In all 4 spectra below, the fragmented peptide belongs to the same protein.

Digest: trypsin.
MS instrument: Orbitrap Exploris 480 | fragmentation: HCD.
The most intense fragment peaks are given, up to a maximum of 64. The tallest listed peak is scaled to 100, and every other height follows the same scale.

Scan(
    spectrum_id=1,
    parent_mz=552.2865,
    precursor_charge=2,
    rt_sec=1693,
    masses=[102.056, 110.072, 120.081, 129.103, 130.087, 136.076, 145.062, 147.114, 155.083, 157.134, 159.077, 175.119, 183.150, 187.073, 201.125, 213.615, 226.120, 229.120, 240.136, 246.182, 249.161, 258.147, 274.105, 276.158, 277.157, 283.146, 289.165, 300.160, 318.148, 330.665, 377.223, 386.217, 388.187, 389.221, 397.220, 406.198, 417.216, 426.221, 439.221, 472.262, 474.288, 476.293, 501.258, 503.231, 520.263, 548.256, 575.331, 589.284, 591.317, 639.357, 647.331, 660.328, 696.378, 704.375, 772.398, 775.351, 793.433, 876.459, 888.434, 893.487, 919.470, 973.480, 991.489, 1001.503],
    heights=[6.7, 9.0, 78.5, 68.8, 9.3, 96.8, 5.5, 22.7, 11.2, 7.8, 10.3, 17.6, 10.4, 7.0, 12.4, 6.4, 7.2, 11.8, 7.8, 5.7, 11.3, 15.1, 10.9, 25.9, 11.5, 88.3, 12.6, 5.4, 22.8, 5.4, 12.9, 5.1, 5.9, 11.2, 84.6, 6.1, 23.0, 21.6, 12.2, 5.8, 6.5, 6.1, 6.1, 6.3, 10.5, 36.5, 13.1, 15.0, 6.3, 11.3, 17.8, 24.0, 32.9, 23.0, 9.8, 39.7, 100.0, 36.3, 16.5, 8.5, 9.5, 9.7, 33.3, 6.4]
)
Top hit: FYPGYVMVK
Estimated confidence: 99%
Assignments: {"y7": 793.433, "imm. Y": 136.076, "a2": 283.146, "y7^2": 397.220, "imm. F": 120.081, "y1-H2O": 129.103, "int. PGYVM": 548.256, "y6": 696.378, "int. PGYV": 417.216, "int. YPG": 318.148, "y1": 147.114, "y3": 377.223, "y5": 639.357, "int. PG": 155.083, "y1-NH3": 130.087, "y4": 476.293, "y2": 246.182}
Probable second peptide in the scan: GEKGMADKLSGELLDAYHNR [z=4] - y1 175.119, b2 187.073, y2 289.165, y3 426.221, b5 503.231, y4 589.284, y5 660.328, y6 775.351, y7 888.434

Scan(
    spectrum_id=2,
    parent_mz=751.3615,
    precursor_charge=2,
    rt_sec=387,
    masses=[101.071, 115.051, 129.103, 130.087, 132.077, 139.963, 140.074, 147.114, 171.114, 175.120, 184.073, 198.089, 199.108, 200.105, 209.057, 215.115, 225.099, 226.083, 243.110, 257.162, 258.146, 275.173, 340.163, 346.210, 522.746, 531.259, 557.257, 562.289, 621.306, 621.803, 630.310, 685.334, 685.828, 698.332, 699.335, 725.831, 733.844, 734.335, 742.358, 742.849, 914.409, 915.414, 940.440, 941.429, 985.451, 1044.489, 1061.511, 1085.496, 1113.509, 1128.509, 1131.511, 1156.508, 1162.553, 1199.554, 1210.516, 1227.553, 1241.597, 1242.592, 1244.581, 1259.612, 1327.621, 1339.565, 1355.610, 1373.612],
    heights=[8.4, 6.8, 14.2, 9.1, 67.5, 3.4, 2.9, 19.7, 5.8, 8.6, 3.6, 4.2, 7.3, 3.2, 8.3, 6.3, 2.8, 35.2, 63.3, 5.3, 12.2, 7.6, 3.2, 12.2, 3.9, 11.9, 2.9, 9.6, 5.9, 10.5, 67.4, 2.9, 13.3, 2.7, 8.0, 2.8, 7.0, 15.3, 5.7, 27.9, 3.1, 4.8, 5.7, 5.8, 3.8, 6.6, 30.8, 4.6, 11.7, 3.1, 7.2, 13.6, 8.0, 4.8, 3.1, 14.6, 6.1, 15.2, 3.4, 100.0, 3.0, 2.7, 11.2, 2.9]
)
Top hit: NQPTPMRDSEAQK
Estimated confidence: 99%
Assignments: {"y11": 1259.612, "y11^2": 630.310, "b2": 243.110, "b2-NH3": 226.083, "y9": 1061.511, "precursor-NH3^2": 742.849, "y1": 147.114, "y11-NH3": 1242.592, "b11": 1227.553, "y1-H2O": 129.103, "b10": 1156.508, "y12-NH3^2": 685.828, "y2-NH3": 258.146, "y3": 346.210, "y9^2": 531.259, "b12": 1355.610, "y5": 562.289, "y1-NH3": 130.087, "imm. Q": 101.071, "y10": 1162.553, "y2": 275.173, "int. PT": 199.108, "y9-NH3": 1044.489, "a2": 215.115, "y11-H2O": 1241.597, "y11-H2O^2": 621.306, "int. PT-CO": 171.114, "b8": 940.440, "precursor-H2O^2": 742.358, "y2-H2O": 257.162, "a11": 1199.554, "y9-NH3^2": 522.746, "b3": 340.163, "int. AQ": 200.105, "b11-NH3": 1210.516, "a12": 1327.621, "y12-H2O^2": 685.334, "b2-H2O": 225.099, "int. PTPMRD": 698.332}

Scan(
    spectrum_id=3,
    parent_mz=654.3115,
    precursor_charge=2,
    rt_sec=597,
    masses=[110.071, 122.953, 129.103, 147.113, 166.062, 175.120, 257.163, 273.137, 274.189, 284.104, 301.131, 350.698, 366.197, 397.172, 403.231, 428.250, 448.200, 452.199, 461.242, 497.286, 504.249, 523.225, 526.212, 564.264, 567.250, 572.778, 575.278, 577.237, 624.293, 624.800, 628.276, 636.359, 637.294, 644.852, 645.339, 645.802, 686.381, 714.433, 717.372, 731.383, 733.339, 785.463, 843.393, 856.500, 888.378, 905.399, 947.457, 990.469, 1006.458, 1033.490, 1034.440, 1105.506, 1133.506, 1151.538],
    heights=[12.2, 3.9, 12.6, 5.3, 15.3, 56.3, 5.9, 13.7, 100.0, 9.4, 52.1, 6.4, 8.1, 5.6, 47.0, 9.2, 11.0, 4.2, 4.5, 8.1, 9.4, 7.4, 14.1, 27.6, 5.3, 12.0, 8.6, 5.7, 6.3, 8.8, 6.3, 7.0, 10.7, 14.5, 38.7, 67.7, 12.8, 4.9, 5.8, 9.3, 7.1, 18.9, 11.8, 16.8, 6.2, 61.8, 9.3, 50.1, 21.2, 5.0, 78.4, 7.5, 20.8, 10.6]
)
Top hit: YHFERGDEVR
Estimated confidence: 99%
Assignments: {"y2": 274.189, "b8": 1034.440, "precursor-NH3^2": 645.802, "b7": 905.399, "y1": 175.120, "b2": 301.131, "y8-NH3": 990.469, "y3": 403.231, "y9-NH3^2": 564.264, "b9": 1133.506, "a2": 273.137, "imm. H": 110.071, "y9^2": 572.778, "y7-NH3": 843.393, "b3": 448.200, "y8^2": 504.249, "y6": 731.383, "y5": 575.278, "y6^2": 366.197, "a9": 1105.506, "b5": 733.339, "b7-NH3": 888.378, "y2-NH3": 257.163, "b4": 577.237, "b9^2": 567.250}
Probable second peptide in the scan: EGQHAAAIAANVR [z=2] - b5 523.225, y7 714.433, y8 785.463, y9 856.500

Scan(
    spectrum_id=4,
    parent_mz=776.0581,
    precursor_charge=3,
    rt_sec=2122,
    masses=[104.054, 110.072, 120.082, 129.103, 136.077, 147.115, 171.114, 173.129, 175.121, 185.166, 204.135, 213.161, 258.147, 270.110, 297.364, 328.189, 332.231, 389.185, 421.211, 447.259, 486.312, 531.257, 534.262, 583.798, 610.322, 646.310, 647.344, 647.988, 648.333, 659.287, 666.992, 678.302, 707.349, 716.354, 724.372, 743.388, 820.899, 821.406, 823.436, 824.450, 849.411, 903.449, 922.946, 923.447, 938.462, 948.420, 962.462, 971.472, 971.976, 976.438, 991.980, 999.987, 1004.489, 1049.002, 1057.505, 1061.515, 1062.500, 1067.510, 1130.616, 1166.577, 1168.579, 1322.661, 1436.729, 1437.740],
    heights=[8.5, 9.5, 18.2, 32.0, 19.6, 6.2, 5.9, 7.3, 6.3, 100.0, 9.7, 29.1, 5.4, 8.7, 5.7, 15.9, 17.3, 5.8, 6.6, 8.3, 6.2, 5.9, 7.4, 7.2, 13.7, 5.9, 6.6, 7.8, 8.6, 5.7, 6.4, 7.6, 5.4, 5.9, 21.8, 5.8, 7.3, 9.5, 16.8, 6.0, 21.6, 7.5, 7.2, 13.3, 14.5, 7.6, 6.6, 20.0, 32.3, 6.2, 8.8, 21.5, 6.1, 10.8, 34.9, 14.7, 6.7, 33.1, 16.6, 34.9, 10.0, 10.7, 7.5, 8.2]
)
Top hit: VIDGPFGGFNGVVEDVNYDKGK
Estimated confidence: 99%
Assignments: {"a2": 185.166, "y20^2": 1057.505, "y10": 1166.577, "y9": 1067.510, "y18^2+i": 971.976, "y1-H2O": 129.103, "b2": 213.161, "y6": 724.372, "y16^2": 849.411, "y19^2": 999.987, "y18^2": 971.472, "imm. Y": 136.077, "imm. F": 120.082, "y3": 332.231, "y7": 823.436, "b3": 328.189, "b11": 1061.515, "y8": 938.462, "y5": 610.322, "y17^2+i": 923.447, "y20-NH3^2": 1049.002, "y12": 1322.661, "y2": 204.135, "y15^2+i": 821.406, "int. DGP": 270.110, "y4": 447.259, "y13+i": 1437.740, "y13": 1436.729, "y9^2": 534.262, "y15^2": 820.899, "y10^2": 583.798, "y17^2": 922.946, "y18-H2O^2": 962.462, "y19^3": 666.992, "y1": 147.115, "b10": 1004.489, "b8": 743.388, "y6-NH3": 707.349}

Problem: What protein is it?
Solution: Transcription termination/antitermination protein NusG (nusG, A0A4P6HJ88, Solidesulfovibrio carbinolicus).

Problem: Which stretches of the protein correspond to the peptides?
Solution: FYPGYVMVK (71-79), NQPTPMRDSEAQK (104-116), YHFERGDEVR (132-141), VIDGPFGGFNGVVEDVNYDKGK (142-163).

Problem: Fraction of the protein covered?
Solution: 54/187 residues (29%).